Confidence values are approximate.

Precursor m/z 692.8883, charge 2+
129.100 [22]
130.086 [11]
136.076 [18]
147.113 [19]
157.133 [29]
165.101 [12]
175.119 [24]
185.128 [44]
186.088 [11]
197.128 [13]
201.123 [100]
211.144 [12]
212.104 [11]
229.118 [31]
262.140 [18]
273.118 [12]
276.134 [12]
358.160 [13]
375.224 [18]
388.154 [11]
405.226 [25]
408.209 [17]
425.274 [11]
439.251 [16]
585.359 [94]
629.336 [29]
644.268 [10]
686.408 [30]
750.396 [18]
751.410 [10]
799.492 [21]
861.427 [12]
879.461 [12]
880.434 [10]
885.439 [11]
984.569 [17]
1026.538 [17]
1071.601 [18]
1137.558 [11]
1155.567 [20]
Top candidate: LAESGQLTPIIDK
Estimated confidence: almost certain
Modifications: none | Elemental formula: C61H105N15O21 | Precursor error: +0.8 ppm | Bonds covered: 9 of 12 | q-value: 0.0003 | Source protein: Enoyl reductase (ER) domain-containing protein (g.40390, A0A1B6GT26) | Location: 364-376 | Neutral mass: 1383.762 Da
Matched peaks: y5 (585.36), b2 (185.13), y6 (686.41), a2 (157.13), y7 (799.49), y1 (147.11), y2 (262.14), y3 (375.22), y10 (1071.60), y9 (984.57), internal SGQ (273.12), b9-H2O (879.46), internal LTPI (425.27), y1-NH3 (130.09), b9-NH3 (880.43)

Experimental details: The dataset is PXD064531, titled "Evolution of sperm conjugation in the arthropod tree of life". The sample: organism: Cuerna striata; material: spermatostyles (pooled from several males); extract: SDS-PAGE gel slice, in-gel tryptic digest; fraction: gel slice 3. enzyme=trypsin. Spectra were acquired on Orbitrap Fusion Lumos.